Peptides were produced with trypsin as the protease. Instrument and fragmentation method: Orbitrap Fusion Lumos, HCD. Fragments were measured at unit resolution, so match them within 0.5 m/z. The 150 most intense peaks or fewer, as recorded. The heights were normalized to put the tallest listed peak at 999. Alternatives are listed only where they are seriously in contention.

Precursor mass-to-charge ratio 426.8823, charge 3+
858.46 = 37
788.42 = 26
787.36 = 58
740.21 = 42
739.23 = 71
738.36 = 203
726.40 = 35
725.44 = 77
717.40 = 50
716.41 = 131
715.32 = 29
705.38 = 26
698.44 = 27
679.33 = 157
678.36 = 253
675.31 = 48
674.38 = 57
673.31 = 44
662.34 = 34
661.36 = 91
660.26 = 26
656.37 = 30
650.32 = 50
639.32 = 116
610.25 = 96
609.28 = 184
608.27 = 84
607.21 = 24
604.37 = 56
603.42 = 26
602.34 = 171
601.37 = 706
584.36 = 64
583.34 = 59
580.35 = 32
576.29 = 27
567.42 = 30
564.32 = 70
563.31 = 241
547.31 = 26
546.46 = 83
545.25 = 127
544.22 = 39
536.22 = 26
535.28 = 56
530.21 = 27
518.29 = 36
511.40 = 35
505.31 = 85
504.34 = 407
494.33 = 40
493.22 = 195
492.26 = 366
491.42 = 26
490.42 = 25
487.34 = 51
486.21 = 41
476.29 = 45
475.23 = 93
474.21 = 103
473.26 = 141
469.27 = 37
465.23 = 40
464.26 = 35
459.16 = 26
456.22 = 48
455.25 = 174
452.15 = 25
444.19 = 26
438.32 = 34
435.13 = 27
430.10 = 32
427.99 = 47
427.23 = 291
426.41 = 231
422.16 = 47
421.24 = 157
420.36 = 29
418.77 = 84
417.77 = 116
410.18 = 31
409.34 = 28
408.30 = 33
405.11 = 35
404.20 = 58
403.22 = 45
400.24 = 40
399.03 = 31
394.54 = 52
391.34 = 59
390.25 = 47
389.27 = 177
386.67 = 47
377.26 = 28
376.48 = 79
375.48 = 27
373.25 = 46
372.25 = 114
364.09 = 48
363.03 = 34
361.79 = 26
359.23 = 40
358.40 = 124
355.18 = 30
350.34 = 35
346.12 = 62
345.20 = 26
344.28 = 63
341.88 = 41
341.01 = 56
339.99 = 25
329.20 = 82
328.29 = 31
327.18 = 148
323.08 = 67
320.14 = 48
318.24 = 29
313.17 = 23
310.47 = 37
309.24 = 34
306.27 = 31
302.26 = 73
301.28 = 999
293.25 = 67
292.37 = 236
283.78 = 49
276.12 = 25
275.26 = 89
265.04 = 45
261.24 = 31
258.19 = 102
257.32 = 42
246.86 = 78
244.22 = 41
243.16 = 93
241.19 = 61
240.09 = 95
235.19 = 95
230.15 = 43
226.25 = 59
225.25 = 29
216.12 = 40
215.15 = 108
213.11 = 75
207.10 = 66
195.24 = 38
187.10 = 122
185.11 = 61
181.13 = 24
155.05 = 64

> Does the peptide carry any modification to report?
No, none.

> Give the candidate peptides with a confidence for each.
KEYAADPDNKK
Probability correct: 0.99

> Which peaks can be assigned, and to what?
258.19 -> b_2; 275.26 -> y_2; 292.37 -> y_5-H2O 2+; 301.28 -> y_5 2+; 372.25 -> y_3-NH3; 389.27 -> y_3; 390.25 -> y_3 isotope; 421.24 -> b_3; 422.16 -> b_3 isotope; 492.26 -> b_4; 504.34 -> y_4; 505.31 -> y_4 isotope; 563.31 -> b_5; 564.32 -> b_5 isotope; 601.37 -> y_5; 602.34 -> y_5 isotope; 678.36 -> b_6; 716.41 -> y_6; 717.40 -> y_6 isotope; 858.46 -> y_8

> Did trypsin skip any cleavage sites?
Yes, 2; the enzyme did not cut after K1 and K10.

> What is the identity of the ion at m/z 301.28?
You are looking at y_5 2+ at m/z 301.28, which corresponds to the last 5 residues (PDNKK), charge 2+.

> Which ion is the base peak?
What appears at m/z 301.28 is y_5 2+, namely the last 5 residues (PDNKK), charge 2+.